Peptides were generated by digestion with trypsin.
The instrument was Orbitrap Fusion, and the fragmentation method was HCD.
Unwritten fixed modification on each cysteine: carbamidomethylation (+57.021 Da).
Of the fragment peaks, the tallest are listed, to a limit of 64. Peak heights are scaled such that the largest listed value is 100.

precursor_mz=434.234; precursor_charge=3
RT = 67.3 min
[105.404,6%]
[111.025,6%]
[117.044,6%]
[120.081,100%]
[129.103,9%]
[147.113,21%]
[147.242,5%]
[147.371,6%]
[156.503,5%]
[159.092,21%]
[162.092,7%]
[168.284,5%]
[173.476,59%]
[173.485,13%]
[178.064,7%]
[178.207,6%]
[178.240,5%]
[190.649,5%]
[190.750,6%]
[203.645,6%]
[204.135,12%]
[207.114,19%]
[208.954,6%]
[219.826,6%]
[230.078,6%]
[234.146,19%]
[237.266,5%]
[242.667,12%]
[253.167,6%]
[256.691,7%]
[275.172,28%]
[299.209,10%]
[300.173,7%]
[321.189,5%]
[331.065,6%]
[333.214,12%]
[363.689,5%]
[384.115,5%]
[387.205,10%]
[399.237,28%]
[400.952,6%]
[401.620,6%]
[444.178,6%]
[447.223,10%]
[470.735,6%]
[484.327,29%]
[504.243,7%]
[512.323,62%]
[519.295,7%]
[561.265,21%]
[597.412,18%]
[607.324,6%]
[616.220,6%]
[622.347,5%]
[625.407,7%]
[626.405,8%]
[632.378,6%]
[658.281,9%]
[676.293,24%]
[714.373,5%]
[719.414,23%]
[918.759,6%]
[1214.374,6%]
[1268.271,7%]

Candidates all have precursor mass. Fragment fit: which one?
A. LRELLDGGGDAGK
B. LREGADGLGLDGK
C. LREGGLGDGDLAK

Option: A; peptide: LRELLDGGGDAGK.

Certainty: 99%
Fragment annotation:
147.11	y1
204.14	y2
275.17	y3
447.22	y5
504.24	y6
561.27	y7
676.29	y8
399.24	b3
512.32	b4
625.41	b5
129.10	y1-H2O
658.28	y8-H2O
253.17	b2-NH3
484.33	a4
597.41	a5
230.08	DGG internal
Another precursor seems to contribute: FSLWVSK, charge 2, m/z 433.74; its peaks: y2 234.15, y3 333.21, y4 519.30, y5 632.38, y6 719.41